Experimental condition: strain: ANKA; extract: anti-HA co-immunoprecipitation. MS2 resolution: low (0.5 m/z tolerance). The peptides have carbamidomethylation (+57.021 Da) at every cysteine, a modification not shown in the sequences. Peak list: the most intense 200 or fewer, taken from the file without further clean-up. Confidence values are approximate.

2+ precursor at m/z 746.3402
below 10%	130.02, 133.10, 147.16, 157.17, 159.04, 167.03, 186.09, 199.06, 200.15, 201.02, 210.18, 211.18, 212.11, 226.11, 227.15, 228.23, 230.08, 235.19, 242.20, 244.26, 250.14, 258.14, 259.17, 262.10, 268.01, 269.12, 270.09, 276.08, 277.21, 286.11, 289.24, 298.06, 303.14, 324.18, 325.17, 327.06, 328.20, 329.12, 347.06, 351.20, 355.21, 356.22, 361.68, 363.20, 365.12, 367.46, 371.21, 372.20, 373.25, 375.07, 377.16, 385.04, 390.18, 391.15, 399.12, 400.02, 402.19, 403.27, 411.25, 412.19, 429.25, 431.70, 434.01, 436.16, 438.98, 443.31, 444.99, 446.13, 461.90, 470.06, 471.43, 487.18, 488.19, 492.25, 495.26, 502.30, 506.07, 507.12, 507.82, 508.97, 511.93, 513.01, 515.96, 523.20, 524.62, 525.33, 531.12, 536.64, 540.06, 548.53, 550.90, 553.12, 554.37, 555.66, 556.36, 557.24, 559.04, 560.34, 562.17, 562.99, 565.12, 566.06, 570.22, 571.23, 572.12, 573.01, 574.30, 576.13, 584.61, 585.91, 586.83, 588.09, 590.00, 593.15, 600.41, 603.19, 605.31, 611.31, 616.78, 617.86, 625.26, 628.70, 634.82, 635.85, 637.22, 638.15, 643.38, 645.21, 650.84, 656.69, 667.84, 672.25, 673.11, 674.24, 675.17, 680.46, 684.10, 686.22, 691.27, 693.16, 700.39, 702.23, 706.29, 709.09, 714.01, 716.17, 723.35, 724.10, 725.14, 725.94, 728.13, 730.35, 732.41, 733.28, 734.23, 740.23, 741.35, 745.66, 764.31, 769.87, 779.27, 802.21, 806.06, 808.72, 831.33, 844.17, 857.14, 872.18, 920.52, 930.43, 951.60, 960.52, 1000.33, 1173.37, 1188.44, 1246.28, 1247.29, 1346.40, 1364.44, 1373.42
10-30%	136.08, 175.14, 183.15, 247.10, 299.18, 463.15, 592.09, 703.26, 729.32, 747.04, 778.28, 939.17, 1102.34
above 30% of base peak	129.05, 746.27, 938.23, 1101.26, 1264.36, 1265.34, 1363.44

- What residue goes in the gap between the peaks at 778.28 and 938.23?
  Observed difference: 159.95. Matching residue: cysteine (C) with carbamidomethylation. Residue mass: 160.03.

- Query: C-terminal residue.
  R, arginine.

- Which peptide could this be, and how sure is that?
  KVYYCSVECQR
Posterior probability: 0.99

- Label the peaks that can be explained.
  m/z 175.14: y1
m/z 303.14: y2
m/z 463.15: y3
m/z 592.09: y4
m/z 691.27: y5
m/z 778.28: y6
m/z 938.23: y7
m/z 1101.26: y8
m/z 1264.36: y9
m/z 1363.44: y10
m/z 391.15: b3
m/z 446.13: y3-NH3
m/z 136.08: immonium Y
m/z 593.15: y4 iso1
m/z 779.27: y6 iso1
m/z 939.17: y7 iso1
m/z 1102.34: y8 iso1
m/z 1265.34: y9 iso1
m/z 1364.44: y10 iso1

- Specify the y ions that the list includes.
  y1, y2, y3, y4, y5, y6, y7, y8, y9 and y10.

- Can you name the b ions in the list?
  b3.

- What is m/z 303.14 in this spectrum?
  mz=303.14; ion=y2; description=the last 2 residues (QR), charge 1+